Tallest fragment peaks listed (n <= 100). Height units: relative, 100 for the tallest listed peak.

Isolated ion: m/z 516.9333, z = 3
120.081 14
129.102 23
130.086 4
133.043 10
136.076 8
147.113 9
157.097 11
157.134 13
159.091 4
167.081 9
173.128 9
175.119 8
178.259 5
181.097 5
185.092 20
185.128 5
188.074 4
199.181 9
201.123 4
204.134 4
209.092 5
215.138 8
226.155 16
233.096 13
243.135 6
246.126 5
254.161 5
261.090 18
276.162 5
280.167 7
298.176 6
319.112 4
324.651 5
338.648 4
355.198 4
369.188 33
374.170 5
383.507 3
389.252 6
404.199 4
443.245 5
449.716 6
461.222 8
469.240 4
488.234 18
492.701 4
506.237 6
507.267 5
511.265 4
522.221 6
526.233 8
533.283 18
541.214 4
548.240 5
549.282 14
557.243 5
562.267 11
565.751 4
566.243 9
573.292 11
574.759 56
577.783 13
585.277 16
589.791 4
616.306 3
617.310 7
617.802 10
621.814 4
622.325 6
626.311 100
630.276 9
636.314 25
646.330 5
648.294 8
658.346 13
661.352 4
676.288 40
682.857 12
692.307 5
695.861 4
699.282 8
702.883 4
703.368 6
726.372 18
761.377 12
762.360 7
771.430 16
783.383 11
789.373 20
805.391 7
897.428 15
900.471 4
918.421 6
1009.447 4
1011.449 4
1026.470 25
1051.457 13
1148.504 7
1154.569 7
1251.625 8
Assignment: PSIPKENFSC(cam)LTR
Match confidence: 0.99
Elemental formula: C67H109N19O21S
Monoisotopic mass: 1547.7766 Da
Precursor error: +0.9 ppm
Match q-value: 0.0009
Species: Mus musculus
Precursor neutral mass: 1547.778 Da
Cleavage: one end was not made by the enzyme
Order not shown by the fragments: none
Ions assigned: y1 = 175.119, y2 = 276.162, y3 = 389.252, y4 = 549.282, y5 = 636.314, y6 = 783.383, y7 = 897.428, y8 = 1026.470, y9 = 1154.569, y9 2+ = 577.783, y10 = 1251.625, y10 2+ = 626.311, y11 2+ = 682.857, y12 2+ = 726.372, b2 = 185.092, b3 = 298.176, y8-NH3 = 1009.447, y10-H2O 2+ = 617.310, y10-NH3 2+ = 617.802, b2-H2O = 167.081, b3-H2O = 280.167, a2 = 157.097, parent-NH3 3+ = 511.265, internal-PKE = 355.198, internal-PKEN = 469.240, internal-PKENF = 616.306, immonium F = 120.081, immonium C(cam) = 133.043

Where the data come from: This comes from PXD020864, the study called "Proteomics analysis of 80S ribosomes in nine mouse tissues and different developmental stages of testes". Source species: Mus musculus. Conditions of this sample: material: brain; time: adult; extract: 80S ribosome (monosome) proteins. Cleavage enzyme: trypsin. The measurements used Orbitrap Fusion Lumos as the mass spectrometer and HCD for fragmentation.